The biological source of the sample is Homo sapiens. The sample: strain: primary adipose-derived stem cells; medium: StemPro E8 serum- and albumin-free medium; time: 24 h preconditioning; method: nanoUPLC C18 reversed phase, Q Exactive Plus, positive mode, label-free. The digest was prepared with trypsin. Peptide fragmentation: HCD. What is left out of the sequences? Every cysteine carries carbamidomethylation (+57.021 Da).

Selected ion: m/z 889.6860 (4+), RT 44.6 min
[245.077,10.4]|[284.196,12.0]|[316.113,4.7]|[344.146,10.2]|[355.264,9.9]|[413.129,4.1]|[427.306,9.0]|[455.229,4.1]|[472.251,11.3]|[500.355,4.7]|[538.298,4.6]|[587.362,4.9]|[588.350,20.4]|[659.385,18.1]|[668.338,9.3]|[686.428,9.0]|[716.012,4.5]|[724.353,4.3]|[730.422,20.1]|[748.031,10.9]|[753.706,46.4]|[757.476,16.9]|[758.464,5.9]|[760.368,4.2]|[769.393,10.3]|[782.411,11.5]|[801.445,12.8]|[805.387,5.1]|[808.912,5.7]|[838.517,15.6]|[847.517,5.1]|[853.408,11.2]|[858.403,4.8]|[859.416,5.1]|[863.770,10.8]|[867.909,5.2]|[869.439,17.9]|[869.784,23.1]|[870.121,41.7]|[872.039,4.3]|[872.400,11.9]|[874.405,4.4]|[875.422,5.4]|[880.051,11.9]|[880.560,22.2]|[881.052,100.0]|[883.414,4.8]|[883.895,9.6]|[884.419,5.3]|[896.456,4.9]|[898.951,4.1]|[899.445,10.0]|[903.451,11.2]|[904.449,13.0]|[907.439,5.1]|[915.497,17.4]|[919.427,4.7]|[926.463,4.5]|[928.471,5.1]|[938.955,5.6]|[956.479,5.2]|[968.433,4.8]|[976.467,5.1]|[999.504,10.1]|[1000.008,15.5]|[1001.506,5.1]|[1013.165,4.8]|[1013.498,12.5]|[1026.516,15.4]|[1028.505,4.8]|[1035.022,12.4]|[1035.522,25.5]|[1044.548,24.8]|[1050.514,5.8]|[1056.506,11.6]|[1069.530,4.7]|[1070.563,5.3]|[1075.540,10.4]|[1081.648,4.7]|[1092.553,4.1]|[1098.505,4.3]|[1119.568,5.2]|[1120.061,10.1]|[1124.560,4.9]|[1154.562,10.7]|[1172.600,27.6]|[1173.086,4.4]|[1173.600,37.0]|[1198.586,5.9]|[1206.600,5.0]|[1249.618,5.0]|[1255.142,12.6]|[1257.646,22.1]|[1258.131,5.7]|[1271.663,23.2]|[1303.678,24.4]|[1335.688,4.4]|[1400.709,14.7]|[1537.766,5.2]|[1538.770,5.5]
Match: [Carbamyl]-ISVEDADEPPMFLAPSYIHEVQENAAAGTVVGR
Assignment confidence: 0.90
Modifications: carbamylation on the N-terminus
Formula: C155H239N41O53S
Calculated mass: 3554.6988 Da
Precursor mass error: +4.5 ppm
Explained intensity: 30%
From protein: Cadherin-11 (CDH11, P55287)
Position in protein: 372-404
Protein's organism: Homo sapiens
Residues the ladder does not order: I1-D7, E8-L13, P15-I18, G28-R33
Ions assigned:
- 1173.600: y(12)+ isotope
- 1172.600: y(12)+
- 1035.522: y(20)++ isotope
- 1044.548: y(11)+
- 1271.663: y(13)+
- 588.350: y(6)+
- 730.422: y(8)+
- 659.385: y(7)+
- 915.497: y(10)+
- 1000.008: y(19)++ isotope
- 1026.516: y(11)-H2O+
- 1400.709: y(14)+
- 801.445: y(9)+
- 1035.022: y(20)++
- 769.393: y(15)++
- 344.146: internal VED
- 999.504: y(19)++
- 1538.770: y(15)+ isotope
- 1537.766: y(15)+
- 928.471: y(26)+++
- 316.113: internal EDA
- 898.951: y(17)-NH3++